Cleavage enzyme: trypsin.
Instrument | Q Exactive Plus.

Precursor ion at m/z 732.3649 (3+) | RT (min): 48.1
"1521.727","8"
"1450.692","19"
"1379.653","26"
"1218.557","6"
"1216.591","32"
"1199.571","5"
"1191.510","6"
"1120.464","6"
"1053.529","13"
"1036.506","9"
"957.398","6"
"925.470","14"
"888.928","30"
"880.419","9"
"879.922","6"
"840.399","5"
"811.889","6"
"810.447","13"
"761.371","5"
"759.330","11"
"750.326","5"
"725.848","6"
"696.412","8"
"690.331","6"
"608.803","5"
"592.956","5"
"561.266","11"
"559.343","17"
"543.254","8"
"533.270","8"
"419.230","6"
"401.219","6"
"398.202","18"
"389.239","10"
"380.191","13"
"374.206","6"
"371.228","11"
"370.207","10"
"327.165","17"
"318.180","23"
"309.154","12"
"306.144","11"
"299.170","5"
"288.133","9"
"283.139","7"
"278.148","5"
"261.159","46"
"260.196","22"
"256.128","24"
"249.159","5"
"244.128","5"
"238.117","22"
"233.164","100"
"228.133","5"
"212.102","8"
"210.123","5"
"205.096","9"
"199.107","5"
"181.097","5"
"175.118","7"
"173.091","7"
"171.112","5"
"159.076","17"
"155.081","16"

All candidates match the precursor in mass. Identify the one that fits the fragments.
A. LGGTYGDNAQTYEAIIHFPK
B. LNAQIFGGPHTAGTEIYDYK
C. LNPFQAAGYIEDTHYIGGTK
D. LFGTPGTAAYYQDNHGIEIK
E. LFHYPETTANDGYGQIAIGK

The answer is D, LFGTPGTAAYYQDNHGIEIK.

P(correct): 0.99
Peak labels: 260.196 y2; 389.239 y3; 559.343 y5; 810.447 y7; 925.470 y8; 1053.529 y9; 1216.591 y10; 608.803 y10²⁺; 1379.653 y11; 690.331 y11²⁺; 1450.692 y12; 725.848 y12²⁺; 1521.727 y13; 761.371 y13²⁺; 811.889 y14²⁺; 840.399 y15²⁺; 888.928 y16²⁺; 261.159 b2; 318.180 b3; 419.230 b4; 371.228 y3-H2O; 1036.506 y9-NH3; 1199.571 y10-NH3; 879.922 y16-H2O²⁺; 880.419 y16-NH3²⁺; 401.219 b4-H2O; 233.164 a2; 155.081 int PG; 159.076 int GT; 171.112 int GI; 173.091 int TA; 181.097 int TP-H2O; 199.107 int TP; 205.096 int FG; 238.117 int GTP-H2O; 244.128 int TAA; 256.128 int GTP; 288.133 int FGT-H2O; 306.144 int FGT; 327.165 int PGTA; 398.202 int PGTAA; 561.266 int PGTAAY